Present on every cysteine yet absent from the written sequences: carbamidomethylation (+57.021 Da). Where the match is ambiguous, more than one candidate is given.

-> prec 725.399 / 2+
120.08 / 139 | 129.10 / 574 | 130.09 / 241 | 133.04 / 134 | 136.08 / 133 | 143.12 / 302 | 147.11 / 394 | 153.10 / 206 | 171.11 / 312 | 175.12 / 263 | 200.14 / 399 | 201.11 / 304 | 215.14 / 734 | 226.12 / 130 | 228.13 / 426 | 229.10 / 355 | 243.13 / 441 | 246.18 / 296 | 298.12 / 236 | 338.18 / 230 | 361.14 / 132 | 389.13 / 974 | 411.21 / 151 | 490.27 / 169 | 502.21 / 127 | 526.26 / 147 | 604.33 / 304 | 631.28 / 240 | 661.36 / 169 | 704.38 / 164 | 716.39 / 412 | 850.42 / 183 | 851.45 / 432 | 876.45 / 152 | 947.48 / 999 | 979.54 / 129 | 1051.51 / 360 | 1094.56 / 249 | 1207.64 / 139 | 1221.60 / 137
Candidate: EILDKFTEEVVK [99%]
Mods: none | Formula: C66H108N14O22 | Theoretical neutral mass: 1448.7763 Da | Explained intensity: 39% | Backbone bonds with an ion: 7 of 11 | From protein: 4-trimethylaminobutyraldehyde dehydrogenase (ALDH9A1, P49189) | Species: Homo sapiens | Order not shown by the fragments: E1-I2, T7-V10
Assignments: 120.08 -> Imm-F, 129.10 -> y1-H2O, 130.09 -> y1-NH3, 147.11 -> y1, 215.14 -> a2, 243.13 -> b2, 246.18 -> y2, 490.27 -> y8++, 604.33 -> y10++, 704.38 -> y6, 716.39 -> parent-H2O++, 851.45 -> y7, 979.54 -> y8, 1094.56 -> y9

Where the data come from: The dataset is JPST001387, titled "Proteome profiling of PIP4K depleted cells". The sample analysed here came from Homo sapiens. Recorded for this sample: strain: U2OS; material: cells. The digest was prepared with trypsin. Instrument | Q Exactive.